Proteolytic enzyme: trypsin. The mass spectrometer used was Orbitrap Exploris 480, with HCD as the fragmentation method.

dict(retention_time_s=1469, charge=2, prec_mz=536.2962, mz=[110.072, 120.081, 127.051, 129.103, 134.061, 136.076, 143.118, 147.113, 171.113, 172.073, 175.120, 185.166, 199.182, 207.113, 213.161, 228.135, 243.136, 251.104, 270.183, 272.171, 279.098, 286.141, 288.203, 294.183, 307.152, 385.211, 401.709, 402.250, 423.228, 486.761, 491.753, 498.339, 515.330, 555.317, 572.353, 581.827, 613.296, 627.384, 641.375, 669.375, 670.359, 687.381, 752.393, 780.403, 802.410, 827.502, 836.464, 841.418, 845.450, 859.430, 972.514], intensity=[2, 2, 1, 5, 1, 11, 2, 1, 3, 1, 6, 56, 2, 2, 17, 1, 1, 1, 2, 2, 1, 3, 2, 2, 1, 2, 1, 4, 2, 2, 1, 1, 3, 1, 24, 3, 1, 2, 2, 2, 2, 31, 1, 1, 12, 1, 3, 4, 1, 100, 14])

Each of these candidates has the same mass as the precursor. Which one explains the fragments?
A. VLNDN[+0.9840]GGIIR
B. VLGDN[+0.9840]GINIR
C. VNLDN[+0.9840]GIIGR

(B)

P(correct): 0.99
Assigned peaks:
143.12 internal LG-CO
171.11 internal LG
175.12 y1
185.17 a2
213.16 b2
228.14 internal IN
270.18 b3
286.14 internal LGD
288.20 y2
385.21 b4
401.71 y7^2+
402.25 y3
486.76 y9^2+
515.33 y4
572.35 y5
670.36 y6-NH3
687.38 y6
802.41 y7
841.42 y8-H2O
859.43 y8
972.51 y9